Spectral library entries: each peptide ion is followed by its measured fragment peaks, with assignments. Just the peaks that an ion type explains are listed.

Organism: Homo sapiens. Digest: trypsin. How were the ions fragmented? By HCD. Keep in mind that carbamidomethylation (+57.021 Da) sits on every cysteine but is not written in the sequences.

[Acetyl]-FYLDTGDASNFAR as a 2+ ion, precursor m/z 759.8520
1330.612,2 y12+ M+1
1329.620,2 y12+
1166.553,16 y11+
1148.545,6 y11-H2O+
1053.465,55 y10+
1035.450,14 y10-H2O+
938.437,35 y9+
921.417,2 y9-NH3+
920.423,2 y9-H2O+
837.388,34 y8+
780.367,13 y7+
665.341,33 y6+
648.318,1 y6-NH3+
594.303,16 y5+
581.265,2 b4+
574.772,3 y11-H2O++
518.227,1 y10-H2O++
466.237,6 b3+
438.240,1 a3+
393.226,4 y3+
392.184,16 internal YLD
353.151,52 b2+
330.168,1 internal LDT
277.156,6 internal YL
249.161,14 internal YL-CO
246.157,5 y2+
229.119,10 internal LD
217.082,2 internal DT
201.124,9 internal LD-CO
190.087,1 b1+
175.120,12 y1+
162.092,2 a1+
159.077,2 internal TG
136.076,100 immonium Y
120.082,19 immonium F
Estimated confidence: very strong, 99%